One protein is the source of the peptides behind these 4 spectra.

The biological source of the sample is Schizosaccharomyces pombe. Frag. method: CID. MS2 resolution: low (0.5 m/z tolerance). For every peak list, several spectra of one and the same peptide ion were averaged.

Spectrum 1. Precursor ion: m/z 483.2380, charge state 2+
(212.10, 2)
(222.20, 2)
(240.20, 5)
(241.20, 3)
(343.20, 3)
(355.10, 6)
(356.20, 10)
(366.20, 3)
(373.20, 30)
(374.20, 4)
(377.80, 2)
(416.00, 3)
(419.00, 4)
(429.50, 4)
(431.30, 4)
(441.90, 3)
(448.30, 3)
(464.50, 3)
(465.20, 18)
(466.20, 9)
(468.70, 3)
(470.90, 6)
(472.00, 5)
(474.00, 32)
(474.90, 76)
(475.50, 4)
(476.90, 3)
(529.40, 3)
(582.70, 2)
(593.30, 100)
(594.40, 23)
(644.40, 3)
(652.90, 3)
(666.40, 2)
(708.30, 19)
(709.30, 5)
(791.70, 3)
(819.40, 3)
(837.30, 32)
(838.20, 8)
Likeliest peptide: KEDPSSFR 0.99
Marked peaks: 240.20 [b2-H2O]; 355.10 [b3-H2O]; 356.20 [b3-NH3]; 373.20 [b3]; 374.20 [b3 iso1]; 474.00 [parent-H2O++]; 593.30 [y5]; 594.40 [y5 iso1]; 644.40 [b6]; 708.30 [y6]; 709.30 [y6 iso1]; 819.40 [y7-H2O]; 837.30 [y7]; 838.20 [y7 iso1]

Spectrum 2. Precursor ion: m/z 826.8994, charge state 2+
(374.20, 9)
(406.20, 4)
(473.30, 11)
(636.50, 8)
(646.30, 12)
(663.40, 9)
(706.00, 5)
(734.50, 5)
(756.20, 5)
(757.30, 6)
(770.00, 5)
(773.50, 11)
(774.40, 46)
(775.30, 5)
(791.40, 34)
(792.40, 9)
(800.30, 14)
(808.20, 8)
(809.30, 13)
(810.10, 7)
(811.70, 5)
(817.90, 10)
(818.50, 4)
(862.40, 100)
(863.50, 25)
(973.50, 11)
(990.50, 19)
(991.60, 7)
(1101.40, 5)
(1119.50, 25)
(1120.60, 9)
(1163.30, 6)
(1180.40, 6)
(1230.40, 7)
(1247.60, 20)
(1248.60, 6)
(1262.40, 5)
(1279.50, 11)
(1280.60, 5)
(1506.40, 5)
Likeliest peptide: NAGYQEQPEYVNLK 0.99
Marked peaks: 374.20 [y3]; 406.20 [b4]; 473.30 [y4]; 636.50 [y5]; 646.30 [b6-NH3]; 663.40 [b6]; 706.00 [y11++]; 734.50 [y12++]; 770.00 [y13++]; 791.40 [b7]; 792.40 [b7 iso1]; 817.90 [parent-H2O++]; 862.40 [y7]; 863.50 [y7 iso1]; 973.50 [y8-NH3]; 990.50 [y8]; 991.60 [y8 iso1]; 1101.40 [y9-H2O]; 1119.50 [y9]; 1120.60 [y9 iso1]; 1163.30 [b10-NH3]; 1180.40 [b10]; 1247.60 [y10]; 1248.60 [y10 iso1]; 1262.40 [b11-NH3]; 1279.50 [b11]; 1280.60 [b11 iso1]

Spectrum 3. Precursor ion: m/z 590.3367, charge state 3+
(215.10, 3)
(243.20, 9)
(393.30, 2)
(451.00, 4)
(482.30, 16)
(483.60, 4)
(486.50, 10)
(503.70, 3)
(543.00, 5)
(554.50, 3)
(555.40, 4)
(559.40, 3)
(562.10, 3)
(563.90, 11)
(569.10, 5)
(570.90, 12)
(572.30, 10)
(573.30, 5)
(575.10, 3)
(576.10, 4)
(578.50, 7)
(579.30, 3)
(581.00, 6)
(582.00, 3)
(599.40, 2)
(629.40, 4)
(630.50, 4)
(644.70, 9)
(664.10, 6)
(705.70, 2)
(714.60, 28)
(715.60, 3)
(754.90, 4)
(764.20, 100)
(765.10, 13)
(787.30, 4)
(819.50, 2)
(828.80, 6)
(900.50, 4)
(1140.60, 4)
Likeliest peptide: LEVTELLADRFPIPR 0.99
Marked peaks: 215.10 [a2]; 243.20 [b2]; 393.30 [y6++]; 451.00 [y7++]; 482.30 [y4]; 486.50 [y8++]; 543.00 [y9++]; 570.90 [b10++]; 572.30 [b5]; 573.30 [b5 iso1]; 599.40 [y10++]; 629.40 [y5]; 644.70 [b11++]; 664.10 [y11++]; 714.60 [y12++]; 754.90 [y13-H2O++]; 764.20 [y13++]; 819.50 [y14-H2O++]; 900.50 [y7]; 1140.60 [b10]

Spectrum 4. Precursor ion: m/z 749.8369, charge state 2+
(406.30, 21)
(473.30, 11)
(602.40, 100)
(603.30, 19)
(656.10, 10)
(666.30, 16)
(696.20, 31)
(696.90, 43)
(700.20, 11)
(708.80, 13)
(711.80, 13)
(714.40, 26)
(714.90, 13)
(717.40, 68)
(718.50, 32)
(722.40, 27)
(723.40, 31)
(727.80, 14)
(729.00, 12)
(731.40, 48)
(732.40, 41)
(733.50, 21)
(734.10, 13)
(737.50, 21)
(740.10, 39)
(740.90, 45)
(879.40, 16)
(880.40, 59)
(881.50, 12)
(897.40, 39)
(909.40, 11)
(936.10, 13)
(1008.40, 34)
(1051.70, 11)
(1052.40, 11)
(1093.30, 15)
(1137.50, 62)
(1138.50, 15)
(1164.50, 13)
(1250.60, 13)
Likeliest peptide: M(ox)TIEQYDPVAC(cam)R 0.99
Marked peaks: 406.30 [y3]; 473.30 [b4-H2O]; 602.40 [y5]; 603.30 [y5 iso1]; 717.40 [y6]; 718.50 [y6 iso1]; 740.90 [parent-H2O++]; 879.40 [b7-H2O]; 880.40 [y7]; 881.50 [y7 iso1]; 897.40 [b7]; 1008.40 [y8]; 1093.30 [b9]; 1137.50 [y9]; 1138.50 [y9 iso1]; 1164.50 [b10]; 1250.60 [y10]

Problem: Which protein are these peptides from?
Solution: Protein transport protein sec23-2 (sec232, O94672).

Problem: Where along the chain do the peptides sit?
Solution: MTIEQYDPVACR (46-57), KEDPSSFR (561-568), NAGYQEQPEYVNLK (669-682), LEVTELLADRFPIPR (690-704).

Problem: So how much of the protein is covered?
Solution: They account for 49 of the protein's 765 residues (6%).